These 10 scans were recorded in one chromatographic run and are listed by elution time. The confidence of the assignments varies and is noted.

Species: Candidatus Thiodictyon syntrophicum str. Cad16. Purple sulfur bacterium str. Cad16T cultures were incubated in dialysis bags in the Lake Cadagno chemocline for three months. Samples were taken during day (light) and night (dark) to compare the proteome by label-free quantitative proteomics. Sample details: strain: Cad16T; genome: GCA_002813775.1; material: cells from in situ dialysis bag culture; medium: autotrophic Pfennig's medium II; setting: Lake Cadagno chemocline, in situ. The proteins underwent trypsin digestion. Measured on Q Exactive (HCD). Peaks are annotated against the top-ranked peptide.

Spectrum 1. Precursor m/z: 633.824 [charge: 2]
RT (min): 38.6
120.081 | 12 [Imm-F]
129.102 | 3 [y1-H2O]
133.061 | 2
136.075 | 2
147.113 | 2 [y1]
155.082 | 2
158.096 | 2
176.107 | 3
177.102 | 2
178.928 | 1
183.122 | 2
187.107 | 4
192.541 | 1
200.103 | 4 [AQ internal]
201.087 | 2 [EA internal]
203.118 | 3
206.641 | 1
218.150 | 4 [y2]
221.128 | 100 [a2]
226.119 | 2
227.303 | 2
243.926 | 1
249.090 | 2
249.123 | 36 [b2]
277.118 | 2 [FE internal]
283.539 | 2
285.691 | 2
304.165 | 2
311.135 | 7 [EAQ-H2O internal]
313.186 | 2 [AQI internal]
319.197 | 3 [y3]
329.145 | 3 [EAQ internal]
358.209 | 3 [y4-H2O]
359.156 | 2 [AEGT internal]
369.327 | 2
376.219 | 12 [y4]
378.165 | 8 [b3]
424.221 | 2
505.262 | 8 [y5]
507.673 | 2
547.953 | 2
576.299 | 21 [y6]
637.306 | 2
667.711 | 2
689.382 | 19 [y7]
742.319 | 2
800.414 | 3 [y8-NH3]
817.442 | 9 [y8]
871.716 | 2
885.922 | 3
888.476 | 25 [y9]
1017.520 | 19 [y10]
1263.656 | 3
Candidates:
- TFEAQIAEGTAK with an M+1 precursor, 99%
PTMs: none; Protein: Metallo-beta-lactamase domain-containing protein (THSYN_06260, A0A2K8UGS1); Measured neutral mass: 1265.633 Da (M+1 peak)

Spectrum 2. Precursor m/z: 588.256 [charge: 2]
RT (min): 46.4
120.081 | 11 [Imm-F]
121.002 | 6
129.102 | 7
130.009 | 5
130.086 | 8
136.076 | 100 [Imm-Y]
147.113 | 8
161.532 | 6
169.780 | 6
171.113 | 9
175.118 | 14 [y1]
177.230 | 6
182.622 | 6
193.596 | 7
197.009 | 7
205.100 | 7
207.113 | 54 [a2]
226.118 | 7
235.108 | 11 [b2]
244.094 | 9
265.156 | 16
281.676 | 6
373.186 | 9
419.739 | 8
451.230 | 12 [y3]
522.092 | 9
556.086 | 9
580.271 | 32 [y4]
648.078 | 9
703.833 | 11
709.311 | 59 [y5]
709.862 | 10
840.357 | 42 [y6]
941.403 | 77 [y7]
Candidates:
- AYTMEEFER, 99%
PTMs: none; Measured neutral mass: 1174.497 Da

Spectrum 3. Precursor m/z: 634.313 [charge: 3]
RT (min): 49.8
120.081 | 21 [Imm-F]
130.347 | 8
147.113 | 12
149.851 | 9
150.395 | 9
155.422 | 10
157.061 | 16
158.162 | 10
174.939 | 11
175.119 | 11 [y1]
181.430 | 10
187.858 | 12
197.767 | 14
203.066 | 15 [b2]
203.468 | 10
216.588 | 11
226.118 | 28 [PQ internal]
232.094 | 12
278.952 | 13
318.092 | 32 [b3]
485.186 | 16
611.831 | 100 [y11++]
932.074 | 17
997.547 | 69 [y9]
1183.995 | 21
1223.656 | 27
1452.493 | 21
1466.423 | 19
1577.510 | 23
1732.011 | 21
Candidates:
- SDDAAAFPQTDTVHVAVR with an M+1 precursor, 90%
PTMs: none; Protein: Peptide-N(4)-(N-acetyl-beta-glucosaminyl)asparagine amidase (THSYN_10860, A0A2K8U758); Measured neutral mass: 1899.917 Da (M+1 peak)

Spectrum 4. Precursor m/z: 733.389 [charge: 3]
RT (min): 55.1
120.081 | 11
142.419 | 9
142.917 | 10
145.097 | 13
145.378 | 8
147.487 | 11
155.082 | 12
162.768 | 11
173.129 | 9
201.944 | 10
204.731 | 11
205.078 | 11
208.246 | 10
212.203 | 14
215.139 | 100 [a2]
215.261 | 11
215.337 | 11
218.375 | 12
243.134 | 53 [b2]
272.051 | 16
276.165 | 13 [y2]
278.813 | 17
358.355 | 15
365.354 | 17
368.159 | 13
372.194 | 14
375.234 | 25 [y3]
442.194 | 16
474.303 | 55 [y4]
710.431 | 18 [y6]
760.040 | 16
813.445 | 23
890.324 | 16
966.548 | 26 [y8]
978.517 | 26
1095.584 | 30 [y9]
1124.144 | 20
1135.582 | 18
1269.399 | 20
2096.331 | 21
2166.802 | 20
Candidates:
- IESATATVDTIEQQHVVVTR with an M+1 precursor, 90%
PTMs: none; Protein: ATP-dependent RNA helicase DeaD (deaD, A0A2K8UFI2); Measured neutral mass: 2197.145 Da (M+1 peak)

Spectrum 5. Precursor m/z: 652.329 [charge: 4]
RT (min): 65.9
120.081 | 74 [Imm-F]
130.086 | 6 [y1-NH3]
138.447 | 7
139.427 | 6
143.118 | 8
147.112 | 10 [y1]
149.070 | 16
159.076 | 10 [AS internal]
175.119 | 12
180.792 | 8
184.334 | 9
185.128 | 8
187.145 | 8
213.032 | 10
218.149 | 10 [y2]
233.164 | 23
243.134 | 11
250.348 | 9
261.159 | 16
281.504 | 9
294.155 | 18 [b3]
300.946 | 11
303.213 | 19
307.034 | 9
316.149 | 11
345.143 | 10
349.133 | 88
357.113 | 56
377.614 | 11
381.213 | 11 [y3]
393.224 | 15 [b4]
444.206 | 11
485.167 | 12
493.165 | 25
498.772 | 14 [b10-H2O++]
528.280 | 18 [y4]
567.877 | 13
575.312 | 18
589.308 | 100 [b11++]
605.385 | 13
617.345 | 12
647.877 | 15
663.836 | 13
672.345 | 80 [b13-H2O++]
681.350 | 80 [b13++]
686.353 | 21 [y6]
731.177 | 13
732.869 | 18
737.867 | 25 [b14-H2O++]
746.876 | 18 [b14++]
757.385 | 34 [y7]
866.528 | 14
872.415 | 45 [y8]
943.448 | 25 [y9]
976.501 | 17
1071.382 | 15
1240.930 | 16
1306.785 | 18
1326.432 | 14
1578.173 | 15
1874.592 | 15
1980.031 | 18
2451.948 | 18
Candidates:
- HGVVIVGHTNYPSMVAADASAFYAK with an M+1 precursor, 99%
PTMs: none; Protein: NAD(P) transhydrogenase subunit alpha part 1 (THSYN_28145, A0A2K8UFU4); Measured neutral mass: 2605.287 Da (M+1 peak)

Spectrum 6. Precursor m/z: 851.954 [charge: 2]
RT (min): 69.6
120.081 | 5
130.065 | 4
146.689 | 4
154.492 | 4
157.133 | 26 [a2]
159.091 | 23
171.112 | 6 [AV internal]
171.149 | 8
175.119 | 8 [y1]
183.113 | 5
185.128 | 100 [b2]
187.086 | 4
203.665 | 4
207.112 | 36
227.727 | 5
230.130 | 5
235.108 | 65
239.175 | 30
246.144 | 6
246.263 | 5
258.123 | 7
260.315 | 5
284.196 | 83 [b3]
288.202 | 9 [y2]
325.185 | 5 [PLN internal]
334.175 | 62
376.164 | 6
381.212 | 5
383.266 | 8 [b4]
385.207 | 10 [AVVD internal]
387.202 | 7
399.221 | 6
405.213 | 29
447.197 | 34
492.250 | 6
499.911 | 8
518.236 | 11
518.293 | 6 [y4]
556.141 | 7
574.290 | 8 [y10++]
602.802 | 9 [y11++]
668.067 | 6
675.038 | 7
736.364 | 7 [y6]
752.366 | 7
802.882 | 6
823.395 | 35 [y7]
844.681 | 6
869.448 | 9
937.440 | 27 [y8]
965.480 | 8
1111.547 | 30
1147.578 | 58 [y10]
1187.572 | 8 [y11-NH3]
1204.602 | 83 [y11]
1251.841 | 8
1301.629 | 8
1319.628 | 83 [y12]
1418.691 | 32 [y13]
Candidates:
- IAVVDGPLNSSMTEIR with an M+1 precursor, 90%
PTMs: none; Protein: Phage tail protein (THSYN_15330, A0A2K8U9E4); Measured neutral mass: 1701.893 Da (M+1 peak)

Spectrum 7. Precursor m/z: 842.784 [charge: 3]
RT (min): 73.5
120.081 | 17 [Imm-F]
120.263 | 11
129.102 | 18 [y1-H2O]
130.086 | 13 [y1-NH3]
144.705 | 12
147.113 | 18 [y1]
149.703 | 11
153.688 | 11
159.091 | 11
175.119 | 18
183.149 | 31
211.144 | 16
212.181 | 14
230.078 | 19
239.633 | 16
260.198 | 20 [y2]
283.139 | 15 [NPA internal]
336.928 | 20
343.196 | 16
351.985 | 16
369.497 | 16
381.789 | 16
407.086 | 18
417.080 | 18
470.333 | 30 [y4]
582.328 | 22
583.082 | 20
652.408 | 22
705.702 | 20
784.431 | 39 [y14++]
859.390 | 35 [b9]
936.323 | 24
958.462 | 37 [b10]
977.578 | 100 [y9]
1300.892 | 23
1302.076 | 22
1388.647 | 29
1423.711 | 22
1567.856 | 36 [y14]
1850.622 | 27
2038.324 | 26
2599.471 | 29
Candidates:
- FPGGASNDIVPDLQHPQNPAPLLK with an M+1 precursor, 90%
PTMs: none; Protein: Sulfatase N-terminal domain-containing protein (THSYN_18015, A0A2K8UC79); Measured neutral mass: 2525.330 Da (M+1 peak)

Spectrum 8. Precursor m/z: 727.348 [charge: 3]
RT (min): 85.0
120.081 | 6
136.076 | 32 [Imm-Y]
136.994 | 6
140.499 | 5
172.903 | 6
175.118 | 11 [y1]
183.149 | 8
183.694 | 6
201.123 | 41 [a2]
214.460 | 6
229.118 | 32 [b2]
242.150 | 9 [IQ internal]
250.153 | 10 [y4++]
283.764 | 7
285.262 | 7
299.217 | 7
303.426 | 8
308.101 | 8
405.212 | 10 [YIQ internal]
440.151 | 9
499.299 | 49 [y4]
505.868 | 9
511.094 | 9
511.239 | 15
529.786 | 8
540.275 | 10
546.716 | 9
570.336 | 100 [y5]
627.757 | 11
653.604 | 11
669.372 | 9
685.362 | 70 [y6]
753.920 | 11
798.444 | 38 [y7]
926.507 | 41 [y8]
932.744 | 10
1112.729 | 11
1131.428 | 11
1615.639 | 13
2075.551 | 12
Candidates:
- DINSGPYDDYIQIDAPINR with an M+1 precursor, 75%
- DIN(+0.98)SGPYDDYIQIDAPINR, 15%
The 1 Da shift has two readings: isotope or deamidation.
Protein: Probable periplasmic serine endoprotease DegP-like (THSYN_08135, A0A2K8U794); Measured neutral mass: 2179.022 Da (M+1 peak)

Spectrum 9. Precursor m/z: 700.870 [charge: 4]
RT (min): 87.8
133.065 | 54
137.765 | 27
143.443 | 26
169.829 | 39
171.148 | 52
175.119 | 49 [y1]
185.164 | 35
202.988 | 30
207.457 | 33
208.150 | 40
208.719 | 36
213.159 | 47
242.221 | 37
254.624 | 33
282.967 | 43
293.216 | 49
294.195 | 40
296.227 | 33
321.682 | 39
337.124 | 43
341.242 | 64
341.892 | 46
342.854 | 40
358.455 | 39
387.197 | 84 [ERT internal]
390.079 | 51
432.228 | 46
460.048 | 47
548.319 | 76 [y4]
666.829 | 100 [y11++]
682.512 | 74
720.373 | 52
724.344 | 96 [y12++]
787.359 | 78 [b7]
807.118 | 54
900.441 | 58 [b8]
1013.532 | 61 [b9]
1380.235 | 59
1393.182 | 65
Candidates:
- LREDTDGILLLIDPERTDADPYIR with an M+1 precursor, 90%
PTMs: none; Protein: Uncharacterized protein (THSYN_09860, A0A2K8U6L4); Measured neutral mass: 2799.451 Da (M+1 peak)

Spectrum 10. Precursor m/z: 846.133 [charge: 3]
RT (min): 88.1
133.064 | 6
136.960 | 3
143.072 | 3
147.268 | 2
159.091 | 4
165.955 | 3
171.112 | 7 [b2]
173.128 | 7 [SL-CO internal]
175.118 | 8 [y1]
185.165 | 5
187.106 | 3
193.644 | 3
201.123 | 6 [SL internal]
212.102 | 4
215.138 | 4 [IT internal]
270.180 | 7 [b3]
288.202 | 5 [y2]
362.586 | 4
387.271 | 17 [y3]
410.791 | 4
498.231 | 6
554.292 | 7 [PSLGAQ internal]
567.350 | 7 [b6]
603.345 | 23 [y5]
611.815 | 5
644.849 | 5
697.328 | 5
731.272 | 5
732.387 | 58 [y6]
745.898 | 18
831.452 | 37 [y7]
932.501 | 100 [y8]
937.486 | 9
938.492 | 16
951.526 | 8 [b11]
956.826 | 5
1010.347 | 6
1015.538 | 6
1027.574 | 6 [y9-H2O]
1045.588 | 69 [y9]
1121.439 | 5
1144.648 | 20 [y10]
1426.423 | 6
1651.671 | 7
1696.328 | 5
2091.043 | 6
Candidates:
- IGVPSLGAQAGPTGGQVITVETDVLR with an M+1 precursor, 99%
PTMs: none; Protein: Membrane protein insertase YidC (yidC, A0A2K8UGD0); Measured neutral mass: 2535.377 Da (M+1 peak)